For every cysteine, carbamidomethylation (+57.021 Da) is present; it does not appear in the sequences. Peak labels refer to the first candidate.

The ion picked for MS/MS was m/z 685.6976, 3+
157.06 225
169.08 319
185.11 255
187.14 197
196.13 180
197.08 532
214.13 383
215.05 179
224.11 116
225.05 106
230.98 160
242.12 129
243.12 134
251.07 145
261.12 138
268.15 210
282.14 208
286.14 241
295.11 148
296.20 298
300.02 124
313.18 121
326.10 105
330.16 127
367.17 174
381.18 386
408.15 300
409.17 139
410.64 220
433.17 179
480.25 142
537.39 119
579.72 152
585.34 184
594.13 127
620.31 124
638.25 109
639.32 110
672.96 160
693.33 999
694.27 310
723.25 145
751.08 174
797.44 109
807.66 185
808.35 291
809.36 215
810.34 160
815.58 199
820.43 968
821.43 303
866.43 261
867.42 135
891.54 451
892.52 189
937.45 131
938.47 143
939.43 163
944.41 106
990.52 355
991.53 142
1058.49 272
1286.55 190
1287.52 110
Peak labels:
214.13 a2
224.11 b2-18
242.12 b2
268.15 y2-18
286.14 y2
295.11 b3-18
313.18 b3
408.15 b4-18
433.17 y3
638.25 b6-18
639.32 b6-17
672.96 b12-18^2
693.33 y5
694.27 y5 13C
751.08 y12^2
808.35 y6
815.58 y13^2
866.43 b8-18
867.42 b8-18 13C
944.41 y7
1058.49 y8
1286.55 y10
1287.52 y10 13C
Top hit: QLALETIDINK[Label:13C(6)15N(2)]DPYFMK[Label:13C(6)15N(2)] (confidence 99%)
Elemental formula: C81[13C]12H147N17[15N]4O28S
Calculated mass: 2054.0729 Da
Error: -0.9 ppm
Intensity explained: 37%
From protein: Splicing factor 3A subunit 2 (SF3A2, Q15428)
Protein positions: 32-48
Order not fixed by the main ion series: Q1-L2, T6-I7, D8-I9, P13-Y14, M16-K17

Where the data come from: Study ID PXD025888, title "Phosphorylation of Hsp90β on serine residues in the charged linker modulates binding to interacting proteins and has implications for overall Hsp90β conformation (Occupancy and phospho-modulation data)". The sample was obtained from Homo sapiens. Instrument = Orbitrap Fusion. Low-resolution MS/MS; allow 0.5 m/z on fragment masses.